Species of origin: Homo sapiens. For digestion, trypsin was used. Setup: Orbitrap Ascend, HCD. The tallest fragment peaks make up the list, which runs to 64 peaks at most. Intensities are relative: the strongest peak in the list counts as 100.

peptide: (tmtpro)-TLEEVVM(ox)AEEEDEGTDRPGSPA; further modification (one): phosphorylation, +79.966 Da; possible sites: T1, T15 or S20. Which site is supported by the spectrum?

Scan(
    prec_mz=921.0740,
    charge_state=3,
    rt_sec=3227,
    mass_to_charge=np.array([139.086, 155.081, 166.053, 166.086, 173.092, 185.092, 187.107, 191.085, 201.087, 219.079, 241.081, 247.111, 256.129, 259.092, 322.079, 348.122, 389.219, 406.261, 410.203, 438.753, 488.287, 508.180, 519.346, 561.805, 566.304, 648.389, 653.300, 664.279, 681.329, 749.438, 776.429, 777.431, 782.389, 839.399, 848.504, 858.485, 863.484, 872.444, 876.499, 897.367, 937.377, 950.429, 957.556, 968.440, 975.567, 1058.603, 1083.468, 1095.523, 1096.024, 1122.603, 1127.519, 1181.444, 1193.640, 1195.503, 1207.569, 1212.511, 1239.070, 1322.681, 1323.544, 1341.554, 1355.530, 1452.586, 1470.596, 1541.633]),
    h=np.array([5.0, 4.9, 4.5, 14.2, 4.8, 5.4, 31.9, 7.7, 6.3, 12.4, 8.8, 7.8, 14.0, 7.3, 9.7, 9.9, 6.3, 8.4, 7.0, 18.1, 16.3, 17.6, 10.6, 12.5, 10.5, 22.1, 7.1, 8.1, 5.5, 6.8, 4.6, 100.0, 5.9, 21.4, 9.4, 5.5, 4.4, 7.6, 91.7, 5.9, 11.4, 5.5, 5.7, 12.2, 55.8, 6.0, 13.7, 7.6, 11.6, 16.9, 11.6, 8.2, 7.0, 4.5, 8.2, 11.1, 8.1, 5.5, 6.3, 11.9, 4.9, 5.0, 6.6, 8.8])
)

When tested against y5 at 508.180, y6 at 664.279 and b17^2+ at 1127.519, the placement at S20 holds and the placement at T15 does not. The site that agrees with b4 at 777.431, b5 at 876.499 and b6 at 975.567 is S20 and not T1. The modification sits at S20, so the peptide is (tmtpro)-TLEEVVM(ox)AEEEDEGTDRPGS(ph)PA.

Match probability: 99%
Assignments:
* 187.107 = y2
* 508.180 = y5
* 664.279 = y6
* 937.377 = y9
* 1181.444 = y11
* 406.261 = b1
* 519.346 = b2
* 648.389 = b3
* 777.431 = b4
* 876.499 = b5
* 975.567 = b6
* 1122.603 = b7
* 1193.640 = b8
* 1322.681 = b9
* 1127.519 = b17^2+
* 256.129 = y3-H3PO4
* 410.203 = y5-H3PO4
* 566.304 = y6-H3PO4
* 681.329 = y7-H3PO4
* 839.399 = y9-H3PO4
* 968.440 = y10-H3PO4
* 1083.468 = y11-H3PO4
* 1212.511 = y12-H3PO4
* 1341.554 = y13-H3PO4
* 1470.596 = y14-H3PO4
* 1541.633 = y15-H3PO4
* 858.485 = b5-H2O
* 957.556 = b6-H2O
* 1058.603 = b7-CH4SO
* 1239.070 = b20-H3PO4^2+
* 749.438 = a4
* 848.504 = a5
* 155.081 = internal PG
* 173.092 = internal AE-CO
* 191.085 = internal M(ox)A-CO
* 201.087 = internal AE
* 219.079 = internal M(ox)A
* 241.081 = internal EE-H2O
* 247.111 = internal VM(ox)
* 259.092 = internal EE
* 322.079 = internal PGS(ph)
* 348.122 = internal M(ox)AE